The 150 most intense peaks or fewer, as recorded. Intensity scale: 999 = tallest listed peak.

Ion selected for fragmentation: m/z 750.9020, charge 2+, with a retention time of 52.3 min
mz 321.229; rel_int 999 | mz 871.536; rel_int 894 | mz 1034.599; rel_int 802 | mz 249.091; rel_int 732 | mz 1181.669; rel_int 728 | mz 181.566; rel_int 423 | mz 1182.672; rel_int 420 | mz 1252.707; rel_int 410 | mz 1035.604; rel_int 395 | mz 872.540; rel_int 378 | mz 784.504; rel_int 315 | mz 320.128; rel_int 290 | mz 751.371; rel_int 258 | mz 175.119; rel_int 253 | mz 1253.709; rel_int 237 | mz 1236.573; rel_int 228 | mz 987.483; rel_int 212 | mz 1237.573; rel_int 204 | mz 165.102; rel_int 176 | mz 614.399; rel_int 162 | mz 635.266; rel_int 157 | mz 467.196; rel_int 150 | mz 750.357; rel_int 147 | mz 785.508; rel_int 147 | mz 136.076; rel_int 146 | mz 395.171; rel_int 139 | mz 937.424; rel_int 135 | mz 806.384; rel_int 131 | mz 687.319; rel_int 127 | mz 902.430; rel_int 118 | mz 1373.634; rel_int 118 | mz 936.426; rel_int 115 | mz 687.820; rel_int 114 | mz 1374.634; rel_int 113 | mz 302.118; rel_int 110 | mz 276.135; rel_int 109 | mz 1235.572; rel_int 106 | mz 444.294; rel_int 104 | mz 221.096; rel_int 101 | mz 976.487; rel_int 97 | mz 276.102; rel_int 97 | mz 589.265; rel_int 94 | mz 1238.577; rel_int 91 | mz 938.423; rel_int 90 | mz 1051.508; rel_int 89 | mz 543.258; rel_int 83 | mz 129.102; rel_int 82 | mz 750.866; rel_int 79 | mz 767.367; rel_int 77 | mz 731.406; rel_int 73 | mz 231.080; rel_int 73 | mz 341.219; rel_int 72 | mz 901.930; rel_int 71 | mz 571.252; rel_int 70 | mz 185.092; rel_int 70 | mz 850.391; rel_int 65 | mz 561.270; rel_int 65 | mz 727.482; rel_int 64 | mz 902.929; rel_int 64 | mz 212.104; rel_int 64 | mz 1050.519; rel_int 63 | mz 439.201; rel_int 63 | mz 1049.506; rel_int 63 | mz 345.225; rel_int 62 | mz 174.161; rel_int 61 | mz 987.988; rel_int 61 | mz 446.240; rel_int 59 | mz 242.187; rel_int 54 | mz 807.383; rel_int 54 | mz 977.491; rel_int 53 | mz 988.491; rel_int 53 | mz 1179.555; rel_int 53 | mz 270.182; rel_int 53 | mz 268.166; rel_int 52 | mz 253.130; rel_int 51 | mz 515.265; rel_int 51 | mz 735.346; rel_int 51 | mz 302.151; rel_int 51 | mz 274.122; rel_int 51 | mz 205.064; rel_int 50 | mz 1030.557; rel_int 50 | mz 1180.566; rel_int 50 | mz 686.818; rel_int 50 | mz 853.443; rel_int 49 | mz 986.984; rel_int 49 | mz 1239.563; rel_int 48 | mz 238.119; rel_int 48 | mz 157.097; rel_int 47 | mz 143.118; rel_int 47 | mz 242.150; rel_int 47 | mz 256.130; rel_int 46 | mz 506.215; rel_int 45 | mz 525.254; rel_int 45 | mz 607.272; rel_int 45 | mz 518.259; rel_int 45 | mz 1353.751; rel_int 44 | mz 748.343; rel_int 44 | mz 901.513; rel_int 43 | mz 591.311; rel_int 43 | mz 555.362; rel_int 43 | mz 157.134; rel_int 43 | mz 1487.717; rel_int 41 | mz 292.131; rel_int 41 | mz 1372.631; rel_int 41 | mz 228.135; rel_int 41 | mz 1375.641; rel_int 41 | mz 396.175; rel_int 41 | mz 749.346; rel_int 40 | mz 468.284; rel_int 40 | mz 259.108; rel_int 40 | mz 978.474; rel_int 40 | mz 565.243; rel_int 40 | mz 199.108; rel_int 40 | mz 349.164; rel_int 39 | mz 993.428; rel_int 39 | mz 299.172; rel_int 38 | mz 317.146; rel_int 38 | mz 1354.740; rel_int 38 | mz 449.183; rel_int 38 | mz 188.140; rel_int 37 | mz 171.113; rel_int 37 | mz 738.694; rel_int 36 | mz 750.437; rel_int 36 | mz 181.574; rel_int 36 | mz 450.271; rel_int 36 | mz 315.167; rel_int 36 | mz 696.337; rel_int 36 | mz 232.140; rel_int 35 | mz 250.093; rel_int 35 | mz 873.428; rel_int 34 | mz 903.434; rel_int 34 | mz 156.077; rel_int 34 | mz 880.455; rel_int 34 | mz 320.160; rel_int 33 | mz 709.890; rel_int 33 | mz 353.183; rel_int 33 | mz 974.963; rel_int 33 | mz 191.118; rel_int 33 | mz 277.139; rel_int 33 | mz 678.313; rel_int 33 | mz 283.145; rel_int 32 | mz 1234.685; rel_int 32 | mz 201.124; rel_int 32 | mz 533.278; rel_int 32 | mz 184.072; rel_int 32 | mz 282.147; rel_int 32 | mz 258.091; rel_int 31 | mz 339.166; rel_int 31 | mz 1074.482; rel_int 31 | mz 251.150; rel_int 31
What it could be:
1) M(+15.99)TAFYSGIK(+42.01)VK(+42.01)R (probable)
Monoisotopic mass: 1499.7806 Da; Mass error: +5.9 ppm; Cleavages seen: 11 of 11; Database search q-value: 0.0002; Species: Saccharomyces cerevisiae; Precursor neutral mass: 1499.789 Da; Residues the ladder does not order: none
Ion assignments: imm Y (136.076) | imm K(ac) (143.118) | int GI (171.113) | y1 (175.119) | b2-CH4SO (185.092) | a2 (221.096) | b2-H2O (231.080) | int K(+42.01)V-CO (242.187) | b2 (249.091) | b2 isotope (250.093) | b3-CH4SO (256.130) | int K(+42.01)V (270.182) | a3 (292.131) | b3-H2O (302.118) | int TAF-H2O (302.151) | b3 (320.128) | int TAF (320.160) | int GIK(+42.01) (341.219) | y2 (345.225) | a4 (439.201) | y3 (444.294) | b4-H2O (449.183) | b4 (467.196) | y4 (614.399) | y5 (727.482) | y6 (784.504) | y6 isotope (785.508) | y7 (871.536) | y7 isotope (872.540) | y8 (1034.599) | y8 isotope (1035.604) | y9 (1181.669) | y9 isotope (1182.672) | y10-H2O (1234.685) | y10 (1252.707) | y10 isotope (1253.709) | y11 (1353.751)

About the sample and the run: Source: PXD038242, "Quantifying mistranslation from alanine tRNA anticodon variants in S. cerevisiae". Material from Saccharomyces cerevisiae was analysed. The sample: material: cells; medium: medium lacking leucine and uracil. Protease: trypsin. Instrument used: Orbitrap Eclipse. Fragmentation used: HCD.